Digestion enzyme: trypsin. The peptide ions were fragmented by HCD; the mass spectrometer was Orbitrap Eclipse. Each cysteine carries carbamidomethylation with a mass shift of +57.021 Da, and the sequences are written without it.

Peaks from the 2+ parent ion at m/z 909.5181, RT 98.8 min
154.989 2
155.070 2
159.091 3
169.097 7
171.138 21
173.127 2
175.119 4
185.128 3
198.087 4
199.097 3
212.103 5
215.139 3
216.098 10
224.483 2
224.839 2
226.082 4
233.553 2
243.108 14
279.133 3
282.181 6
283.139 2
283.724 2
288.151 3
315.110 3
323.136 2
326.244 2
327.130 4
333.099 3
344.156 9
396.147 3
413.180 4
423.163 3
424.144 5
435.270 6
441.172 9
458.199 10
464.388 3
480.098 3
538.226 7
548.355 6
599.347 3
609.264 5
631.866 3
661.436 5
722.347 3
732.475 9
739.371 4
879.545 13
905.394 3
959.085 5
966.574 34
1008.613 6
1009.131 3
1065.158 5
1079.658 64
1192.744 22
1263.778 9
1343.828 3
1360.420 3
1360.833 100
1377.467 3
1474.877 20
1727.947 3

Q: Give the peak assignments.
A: {"175.119": "y1 +R", "435.270": "y3 +FL", "548.355": "y4 +L", "661.436": "y5 +I", "732.475": "y6 +A", "879.545": "y7 +F", "966.574": "y8 +S", "1079.658": "y9 +L", "1192.744": "y10 +I", "1263.778": "y11 +A", "1360.833": "y12 +P", "1474.877": "y13 +N", "216.098": "b2 +TN", "344.156": "b3 +Q", "458.199": "b4 +N", "739.371": "b7 +PAI", "198.087": "b2-H2O", "327.130": "b3-NH3", "441.172": "b4-NH3", "538.226": "b5-NH3", "609.264": "b6-NH3", "722.347": "b7-NH3", "169.097": "internal PA", "185.128": "internal AI", "212.103": "internal NP", "243.108": "internal NQ", "282.181": "internal PAI", "283.139": "internal NPA"}

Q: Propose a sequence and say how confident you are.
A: TNQNPAILSFAILFLR
Estimated confidence: 98%

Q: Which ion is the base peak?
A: The peak at m/z 1360.833 is y12: the last 12 residues (PAILSFAILFLR), charge 1+.

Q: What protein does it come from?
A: Dual oxidase (Duox, Q9VQH2), residues 279 to 294 (other genes whose proteins hold it: 1).

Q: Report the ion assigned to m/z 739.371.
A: The peak at m/z 739.371 is b7: the first 7 residues (TNQNPAI), charge 1+.

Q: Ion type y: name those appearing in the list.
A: y1, y3, y4, y5, y6, y7, y8, y9, y10, y11, y12 and y13.